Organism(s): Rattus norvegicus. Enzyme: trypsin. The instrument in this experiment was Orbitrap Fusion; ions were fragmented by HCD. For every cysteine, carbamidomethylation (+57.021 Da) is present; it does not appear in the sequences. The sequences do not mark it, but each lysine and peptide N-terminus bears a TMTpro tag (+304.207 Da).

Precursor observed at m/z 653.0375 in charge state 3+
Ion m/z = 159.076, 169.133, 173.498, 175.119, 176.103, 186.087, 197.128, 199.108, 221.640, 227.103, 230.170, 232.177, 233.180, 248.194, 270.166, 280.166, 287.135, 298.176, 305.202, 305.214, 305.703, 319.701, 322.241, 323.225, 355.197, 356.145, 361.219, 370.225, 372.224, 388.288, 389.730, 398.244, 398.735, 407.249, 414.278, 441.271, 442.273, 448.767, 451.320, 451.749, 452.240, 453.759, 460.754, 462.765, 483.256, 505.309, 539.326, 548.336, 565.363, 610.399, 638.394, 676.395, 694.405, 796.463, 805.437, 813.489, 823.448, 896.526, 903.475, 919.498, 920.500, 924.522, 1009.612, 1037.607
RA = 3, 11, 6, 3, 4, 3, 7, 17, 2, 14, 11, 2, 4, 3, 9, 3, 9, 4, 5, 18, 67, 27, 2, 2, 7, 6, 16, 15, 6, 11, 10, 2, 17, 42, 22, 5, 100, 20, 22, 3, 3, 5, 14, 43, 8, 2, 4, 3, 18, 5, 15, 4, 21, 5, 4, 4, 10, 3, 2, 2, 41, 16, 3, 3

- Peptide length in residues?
  Peptide length = 12 residues.

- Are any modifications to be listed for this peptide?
  No, none to report.

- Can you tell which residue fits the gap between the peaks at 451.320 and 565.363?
  The residue matching the gap of 114.043 is asparagine (N), residue mass 114.043.

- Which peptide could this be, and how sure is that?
  #1 HPVTGQIPEENK (confidence 99%)

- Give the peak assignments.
  451.32 = y1, 565.36 = y2, 694.41 = y3, 823.45 = y4, 920.50 = y5, 460.75 = y5 2+, 442.27 = b1, 221.64 = b1 2+, 539.33 = b2, 270.17 = b2 2+, 638.39 = b3, 319.70 = b3 2+, 370.23 = b4 2+, 796.46 = b5, 398.74 = b5 2+, 924.52 = b6, 462.77 = b6 2+, 1037.61 = b7, 548.34 = y2-NH3, 676.40 = y3-H2O, 805.44 = y4-H2O, 903.48 = y5-NH3, 451.75 = y5-H2O 2+, 452.24 = y5-NH3 2+, 361.22 = b4-H2O 2+, 389.73 = b5-H2O 2+, 453.76 = b6-H2O 2+, 414.28 = a1, 610.40 = a3, 896.53 = a6, 1009.61 = a7, 159.08 = internal-TG, 169.13 = internal-PV-CO, 186.09 = internal-GQ, 197.13 = internal-PV, 199.11 = internal-PE-CO, 227.10 = internal-PE, 280.17 = internal-PVT-H2O, 287.14 = internal-TGQ, 298.18 = internal-PVT, 355.20 = internal-PVTG, 356.15 = internal-PEE, 483.26 = internal-PVTGQ, 305.21 = tag ion

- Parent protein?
  Pleckstrin homology domain containing A6 (Plekha6, A0A8I6AKY1), residues 83 to 94.